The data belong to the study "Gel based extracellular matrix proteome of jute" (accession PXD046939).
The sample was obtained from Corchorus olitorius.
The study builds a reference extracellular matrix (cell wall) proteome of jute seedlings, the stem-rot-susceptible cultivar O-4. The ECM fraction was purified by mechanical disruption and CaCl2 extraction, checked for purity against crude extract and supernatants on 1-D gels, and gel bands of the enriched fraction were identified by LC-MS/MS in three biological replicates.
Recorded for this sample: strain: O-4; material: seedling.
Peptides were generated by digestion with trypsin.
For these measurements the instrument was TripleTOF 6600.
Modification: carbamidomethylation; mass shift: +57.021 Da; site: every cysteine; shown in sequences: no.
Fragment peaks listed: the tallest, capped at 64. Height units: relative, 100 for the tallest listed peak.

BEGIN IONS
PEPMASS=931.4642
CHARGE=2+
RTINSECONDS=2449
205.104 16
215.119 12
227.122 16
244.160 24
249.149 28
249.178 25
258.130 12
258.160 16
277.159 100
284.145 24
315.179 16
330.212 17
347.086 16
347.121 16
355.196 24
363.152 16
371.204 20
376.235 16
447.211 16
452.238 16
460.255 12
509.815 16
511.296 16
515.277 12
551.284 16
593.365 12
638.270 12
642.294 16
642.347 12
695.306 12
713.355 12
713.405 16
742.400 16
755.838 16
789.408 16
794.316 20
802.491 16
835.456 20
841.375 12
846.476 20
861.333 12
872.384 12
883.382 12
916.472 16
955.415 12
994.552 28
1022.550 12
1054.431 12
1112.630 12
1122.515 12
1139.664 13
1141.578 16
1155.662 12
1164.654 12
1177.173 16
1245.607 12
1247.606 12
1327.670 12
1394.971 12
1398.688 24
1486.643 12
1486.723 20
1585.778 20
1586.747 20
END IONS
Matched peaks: 244.160 = y2; 846.476 = y8; 1486.723 = y13; 1585.778 = y14; 277.159 = b2; 376.235 = b3; 355.196 = y3-H2O
Interpretation: LYVCDAFFGFGVLEPK (strong)
Chemical formula: C90H128N18O23S
Mass error: +1.0 ppm
Bonds covered: 4 of 15
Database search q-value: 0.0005
From protein: Six-bladed beta-propeller, TolB-like protein (COLO4_08654, A0A1R3KF28)
Protein positions: 121-136
Species: Corchorus olitorius
Residues the ladder does not order: L1-Y2, C4-F8, G9-E14, P15-K16